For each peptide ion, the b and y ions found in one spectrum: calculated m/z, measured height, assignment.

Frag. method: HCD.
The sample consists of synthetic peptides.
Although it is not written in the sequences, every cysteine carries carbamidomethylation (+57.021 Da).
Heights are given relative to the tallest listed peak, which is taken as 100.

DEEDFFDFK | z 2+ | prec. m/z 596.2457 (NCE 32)
147.113=66.5 [y1]
245.077=100.0 [b2]
294.181=76.4 [y2]
409.208=36.0 [y3]
489.146=6.8 [b4]
556.277=45.3 [y4]
703.345=30.2 [y5]
818.372=20.9 [y6]
947.415=54.8 [y7]

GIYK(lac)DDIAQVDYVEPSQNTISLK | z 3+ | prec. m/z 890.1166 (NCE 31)
147.113=9.6 [y1]
171.113=2.2 [b2]
260.197=0.8 [y2]
334.176=2.0 [b3]
347.229=6.5 [y3]
402.235=0.3 [y7(2+)]
445.751=0.6 [y8(2+)]
460.313=1.8 [y4]
474.737=1.9 [b8(2+)]
494.277=9.0 [y9(2+)]
534.292=3.0 [b4]
538.767=0.9 [b9(2+)]
558.798=0.4 [y10(2+)]
561.361=0.7 [y5]
588.301=2.7 [b10(2+)]
608.333=0.1 [y11(2+)]
645.814=0.3 [b11(2+)]
649.319=2.9 [b5]
675.404=2.9 [y6]
727.346=1.4 [b12(2+)]
764.346=2.5 [b6]
776.880=0.2 [b13(2+)]
803.462=0.6 [y7]
877.430=6.0 [b7]
889.928=1.0 [b15(2+)]
890.494=100.0 [y8]
896.460=5.3 [y16(2+)]
948.467=3.4 [b8]
987.547=20.3 [y9]
997.473=0.3 [b17(2+)]
1010.515=0.2 [y18(2+)]
1054.495=0.1 [b18(2+)]
1076.526=1.8 [b9]
1116.589=7.0 [y10]
1161.560=0.5 [b20(2+)]
1175.594=1.9 [b10]
1215.658=3.0 [y11]
1249.619=1.2 [y21(2+)]
1290.621=3.2 [b11]
1378.721=0.8 [y12]
1453.685=1.8 [b12]
1493.748=0.1 [y13]
1592.817=0.2 [y14]
1791.912=0.1 [y16]

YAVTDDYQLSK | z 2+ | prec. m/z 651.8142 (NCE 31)
147.113=6.3 [y1]
234.145=12.3 [y2]
235.108=100.0 [b2]
334.176=7.7 [b3]
347.229=15.3 [y3]
435.224=4.1 [b4]
475.287=7.3 [y4]
485.230=1.3 [y8(2+)]
550.251=1.6 [b5]
638.351=11.4 [y5]
665.278=1.0 [b6]
753.378=13.1 [y6]
828.341=0.4 [b7]
868.405=23.4 [y7]
956.400=0.3 [b8]
969.452=54.5 [y8]
1068.521=30.9 [y9]
1139.558=10.2 [y10]

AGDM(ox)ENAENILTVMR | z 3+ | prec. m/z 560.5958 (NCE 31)
129.066=5.4 [b2]
175.119=26.4 [y1]
244.093=17.2 [b3]
253.641=3.9 [y4(2+)]
306.159=12.2 [y2]
366.725=1.1 [y6(2+)]
391.128=8.5 [b4]
405.228=26.6 [y3]
488.268=1.9 [y8(2+)]
506.276=84.0 [y4]
520.171=6.2 [b5]
619.360=100.0 [y5]
634.214=14.0 [b6]
705.251=11.7 [b7]
732.444=8.9 [y6]
834.293=13.0 [b8]
846.487=19.0 [y7]
948.336=11.7 [b9]
975.529=1.4 [y8]
1061.420=4.4 [b10]

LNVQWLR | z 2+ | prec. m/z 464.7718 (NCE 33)
175.119=59.3 [y1]
228.134=79.9 [b2]
288.203=22.8 [y2]
327.203=15.0 [b3]
474.282=67.4 [y3]
602.341=80.2 [y4]
701.409=100.0 [y5]
815.452=80.0 [y6]

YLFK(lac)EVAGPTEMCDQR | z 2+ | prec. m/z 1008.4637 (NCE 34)
175.119=100.0 [y1]
277.155=39.1 [b2]
303.178=66.9 [y2]
1093.440=49.4 [y9]

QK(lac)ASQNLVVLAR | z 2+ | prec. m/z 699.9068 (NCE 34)
175.119=32.4 [y1]
246.156=10.8 [y2]
329.182=16.4 [b2]
359.240=19.9 [y3]
400.219=7.8 [b3]
458.309=23.4 [y4]
557.377=23.7 [y5]
670.461=17.7 [y6]
784.504=33.4 [y7]
912.562=18.4 [y8]
999.595=56.4 [y9]
1070.632=100.0 [y10]
1270.748=4.5 [y11]

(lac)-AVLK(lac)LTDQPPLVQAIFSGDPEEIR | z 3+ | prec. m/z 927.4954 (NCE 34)
175.119=42.0 [y1]
209.126=11.3 [y3(2+)]
243.134=39.8 [b2]
288.203=15.2 [y2]
356.218=44.4 [b3]
417.246=14.7 [y3]
556.334=36.6 [b4]
643.341=100.0 [y5]
815.389=12.5 [y7]
884.467=7.9 [y16(2+)]
902.421=16.0 [y8]
1049.490=27.6 [y9]
1162.574=13.5 [y10]
1233.611=8.6 [y11]
1460.738=5.8 [y13]

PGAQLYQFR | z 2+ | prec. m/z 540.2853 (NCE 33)
155.081=49.2 [b2]
175.119=68.7 [y1]
226.119=24.9 [b3]
322.187=8.6 [y2]
354.177=26.0 [b4]
450.246=8.7 [y3]
467.261=6.5 [b5]
613.309=45.3 [y4]
726.393=48.0 [y5]
854.452=29.0 [y6]
905.452=6.1 [b8]
925.489=33.3 [y7]
982.510=100.0 [y8]

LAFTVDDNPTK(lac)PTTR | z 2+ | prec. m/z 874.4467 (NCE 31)
175.119=22.9 [y1]
185.128=32.7 [b2]
276.167=3.2 [y2]
332.197=18.7 [b3]
433.245=4.6 [b4]
436.745=15.9 [y7(2+)]
474.267=100.0 [y4]
647.340=11.2 [b6]
674.383=19.2 [y5]
686.343=3.6 [b12(2+)]
762.367=0.6 [b7]
775.431=2.3 [y6]
782.386=1.1 [y13(2+)]
872.484=81.1 [y7]
876.410=2.8 [b8]
986.527=27.7 [y8]
1101.553=9.8 [y9]
1216.580=55.3 [y10]
1315.649=14.9 [y11]
1416.697=12.5 [y12]
1563.765=5.5 [y13]

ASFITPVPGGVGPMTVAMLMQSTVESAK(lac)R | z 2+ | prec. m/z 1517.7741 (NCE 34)
159.076=9.0 [b2]
175.119=41.3 [y1]
306.145=77.5 [b3]
375.235=17.8 [y2]
419.229=38.6 [b4]
446.272=23.3 [y3]
520.277=70.8 [b5]
533.304=75.4 [y4]
617.329=20.3 [b6]
662.347=51.9 [y5]
716.398=18.7 [b7]
761.415=28.8 [y6]
862.463=29.9 [y7]
949.495=70.6 [y8]
976.486=5.0 [y17(2+)]
1026.562=6.7 [b11]
1077.553=65.3 [y9]
1083.583=5.6 [b12]
1111.552=16.4 [y21(2+)]
1160.079=33.0 [y22(2+)]
1208.594=100.0 [y10]
1209.613=86.8 [y23(2+)]
1321.678=54.5 [y11]
1452.719=57.6 [y12]
1523.756=87.1 [y13]
1622.824=27.3 [y14]
1723.872=28.6 [y15]
1951.965=18.8 [y17]

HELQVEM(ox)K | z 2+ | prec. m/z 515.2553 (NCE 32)
147.113=55.0 [y1]
267.109=100.0 [b2]
294.148=47.1 [y2]
325.663=3.1 [y5(2+)]
368.685=6.9 [b6(2+)]
380.193=21.3 [b3]
382.205=1.1 [y6(2+)]
423.191=15.1 [y3]
508.251=26.6 [b4]
522.259=25.5 [y4]
607.320=36.7 [b5]
650.318=5.3 [y5]
736.362=59.4 [b6]
763.402=52.1 [y6]
883.398=16.0 [b7]
892.444=16.7 [y7]

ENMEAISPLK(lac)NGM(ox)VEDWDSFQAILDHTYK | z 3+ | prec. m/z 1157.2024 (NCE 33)
147.113=28.6 [y1]
244.093=100.0 [b2]
375.133=46.2 [b3]
411.224=23.2 [y3]
504.176=15.4 [b4]
548.283=45.5 [y4]
575.213=43.8 [b5]
663.310=40.0 [y5]
688.297=17.1 [b6]
776.394=73.6 [y6]
889.478=36.4 [y7]
934.429=12.8 [y15(2+)]
960.515=66.6 [y8]
1088.573=32.3 [y9]
1322.674=49.5 [y11]
1348.139=37.1 [y22(2+)]
1391.655=33.2 [y23(2+)]
1437.701=33.9 [y12]
1623.780=29.5 [y13]